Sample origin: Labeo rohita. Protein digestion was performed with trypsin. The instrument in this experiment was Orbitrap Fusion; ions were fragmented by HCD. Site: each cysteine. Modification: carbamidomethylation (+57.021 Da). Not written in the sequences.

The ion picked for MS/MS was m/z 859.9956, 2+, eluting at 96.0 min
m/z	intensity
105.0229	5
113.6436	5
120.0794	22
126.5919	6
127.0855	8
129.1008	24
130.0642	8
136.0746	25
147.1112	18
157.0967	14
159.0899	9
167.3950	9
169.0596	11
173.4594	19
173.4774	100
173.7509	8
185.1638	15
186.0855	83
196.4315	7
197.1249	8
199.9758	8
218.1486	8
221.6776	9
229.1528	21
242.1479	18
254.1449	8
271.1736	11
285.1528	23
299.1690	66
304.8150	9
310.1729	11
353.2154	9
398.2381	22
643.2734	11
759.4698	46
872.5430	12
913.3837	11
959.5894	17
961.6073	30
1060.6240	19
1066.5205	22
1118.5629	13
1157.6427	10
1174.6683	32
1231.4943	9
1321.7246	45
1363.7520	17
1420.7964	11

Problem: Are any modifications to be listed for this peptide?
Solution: No, none to report.

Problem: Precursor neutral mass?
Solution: Taking the proton mass 1.00728 off the m/z and then multiplying by 2 gives 1717.977 Da.

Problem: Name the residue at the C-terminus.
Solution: The residue is lysine (K).

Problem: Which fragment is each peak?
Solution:
- y1 +K, 147.1112
- y7, 759.4698
- y8 +L, 872.5430
- y9 +S, 959.5894
- y10 +T, 1060.6240
- y11 +N, 1174.6683
- y12 +F, 1321.7246
- y13 +V, 1420.7964
- b2 +AN, 186.0855
- b3 +I, 299.1690
- b4 +V, 398.2381
- y1-H2O, 129.1008
- y2-NH3, 229.1528
- y11-NH3, 1157.6427
- b2-NH3, 169.0596
- a3, 271.1736
- internal GV, 157.0967
- internal PV, 197.1249
- immonium F, 120.0794

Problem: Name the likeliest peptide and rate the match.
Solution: ANIVFNTSLPVIFGVK
Confidence: 99%